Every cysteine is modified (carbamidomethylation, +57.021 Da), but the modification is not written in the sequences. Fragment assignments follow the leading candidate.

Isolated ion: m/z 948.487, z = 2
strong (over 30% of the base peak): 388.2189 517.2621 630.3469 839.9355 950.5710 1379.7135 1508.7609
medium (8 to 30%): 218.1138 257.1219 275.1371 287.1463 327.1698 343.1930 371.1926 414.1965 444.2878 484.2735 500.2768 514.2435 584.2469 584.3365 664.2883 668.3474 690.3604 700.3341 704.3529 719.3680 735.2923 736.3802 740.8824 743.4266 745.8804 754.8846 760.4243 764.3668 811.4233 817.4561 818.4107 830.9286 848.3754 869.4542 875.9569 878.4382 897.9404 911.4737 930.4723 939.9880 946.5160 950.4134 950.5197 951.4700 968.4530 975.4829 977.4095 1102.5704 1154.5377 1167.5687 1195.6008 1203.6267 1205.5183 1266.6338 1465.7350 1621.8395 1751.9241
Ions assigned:
218.1138: y2 +AQ
275.1371: y3 +G
388.2189: y4 +L
517.2621: y5 +E
630.3469: y6 +L
743.4266: y7 +L
869.4542: y17^2
1266.6338: b13
1379.7135: b14 +L
690.3604: b14^2
1508.7609: b15 +E
754.8846: b15^2
1621.8395: b16 +L
811.4233: b16^2
839.9355: b17^2 +G
257.1219: y3-18
371.1926: y4-17
745.8804: b15-18^2
830.9286: b17-18^2
Best candidate: TGPGSDSLSHTLLLELGAQ
How sure: high
Close rivals: none close
Calculated monoisotopic mass: 1894.9636 Da; Cleavages seen: 7 of 18; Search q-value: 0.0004; Termini: one end was not made by the enzyme; Order not shown by the fragments: T1-G2, P3-L12, A18-Q19

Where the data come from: Source species: Arabidopsis thaliana. Conditions of this sample: extract: IgG bead affinity purification, in-gel tryptic digest. Digestion: trypsin. Note that the instrument was maXis.